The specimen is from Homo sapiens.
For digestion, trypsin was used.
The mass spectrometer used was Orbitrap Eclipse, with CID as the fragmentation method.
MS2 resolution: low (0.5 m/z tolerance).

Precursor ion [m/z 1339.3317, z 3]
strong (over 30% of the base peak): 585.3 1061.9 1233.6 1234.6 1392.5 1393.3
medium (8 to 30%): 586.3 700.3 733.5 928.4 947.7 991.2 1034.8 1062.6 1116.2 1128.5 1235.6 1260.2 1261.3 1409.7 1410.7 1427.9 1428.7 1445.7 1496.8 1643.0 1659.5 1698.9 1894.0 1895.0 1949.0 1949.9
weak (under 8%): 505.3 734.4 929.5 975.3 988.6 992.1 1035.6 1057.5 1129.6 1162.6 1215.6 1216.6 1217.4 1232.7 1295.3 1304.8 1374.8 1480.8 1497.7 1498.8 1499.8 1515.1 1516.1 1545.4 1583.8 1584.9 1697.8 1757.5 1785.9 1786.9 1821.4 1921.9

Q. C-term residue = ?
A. It is arginine (R).

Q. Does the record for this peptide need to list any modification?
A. Yes, the peptide has a TMTpro tag on the N-terminus.

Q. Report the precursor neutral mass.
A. 4014.973 Da, the result of (m/z minus 1.00728) times 3.

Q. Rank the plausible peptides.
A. [TMTpro]-AEPMPSASSAPPASSLYSSPVNSSAPLAEDIDPELAR
Confidence in the match: 99%

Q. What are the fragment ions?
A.
505.3	b2
585.3	y5
586.3	y5 M+1
700.3	y6
733.5	b4
734.4	b4 M+1
928.4	y8
929.5	y8 M+1
947.7	y18^2
988.6	b7
991.2	y19^2
1034.8	y20^2
1061.9	b19^2
1116.2	y21^2
1128.5	y10
1129.6	y10 M+1
1162.6	b9
1215.6	b10-H2O
1233.6	b10
1234.6	b10 M+1
1392.5	y27^2
1409.7	y13
1427.9	y28^2
1496.8	y14
1497.7	y14 M+1
1498.8	b13
1499.8	b13 M+1
1583.8	y15
1584.9	y32-H2O^2
1697.8	y16
1698.9	y34-H2O^2
1785.9	b16
1786.9	b16 M+1
1894.0	y18
1895.0	y18 M+1
1949.0	b17
1949.9	b17 M+1